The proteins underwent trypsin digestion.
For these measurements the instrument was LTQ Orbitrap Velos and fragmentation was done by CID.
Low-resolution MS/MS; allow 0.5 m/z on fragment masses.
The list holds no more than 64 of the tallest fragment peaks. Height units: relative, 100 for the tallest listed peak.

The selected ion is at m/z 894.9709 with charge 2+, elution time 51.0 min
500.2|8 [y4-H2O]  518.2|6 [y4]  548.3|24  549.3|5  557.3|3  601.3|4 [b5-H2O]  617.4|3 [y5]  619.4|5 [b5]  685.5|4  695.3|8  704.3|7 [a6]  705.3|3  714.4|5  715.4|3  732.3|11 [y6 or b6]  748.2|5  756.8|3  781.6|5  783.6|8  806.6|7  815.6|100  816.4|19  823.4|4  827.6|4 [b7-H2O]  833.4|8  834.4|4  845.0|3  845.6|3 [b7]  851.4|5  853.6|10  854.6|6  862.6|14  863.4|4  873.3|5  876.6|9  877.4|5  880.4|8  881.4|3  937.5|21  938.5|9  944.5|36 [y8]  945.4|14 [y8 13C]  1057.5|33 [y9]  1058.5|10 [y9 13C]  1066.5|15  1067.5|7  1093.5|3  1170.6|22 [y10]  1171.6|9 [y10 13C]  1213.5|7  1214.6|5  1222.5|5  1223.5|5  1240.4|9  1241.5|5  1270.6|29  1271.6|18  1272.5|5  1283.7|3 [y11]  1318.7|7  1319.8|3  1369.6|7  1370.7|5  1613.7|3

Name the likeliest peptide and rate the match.
1. FEQTLILPDDVNKEK (prob. 0.99)

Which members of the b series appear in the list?
b5 and b7.

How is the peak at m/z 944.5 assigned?
The ion at m/z 944.5 is y8, corresponding to the last 8 residues (PDDVNKEK), charge 1+.

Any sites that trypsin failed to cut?
1; cleavage was missed after K13.

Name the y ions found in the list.
y4, y5, y8, y9, y10 and y11.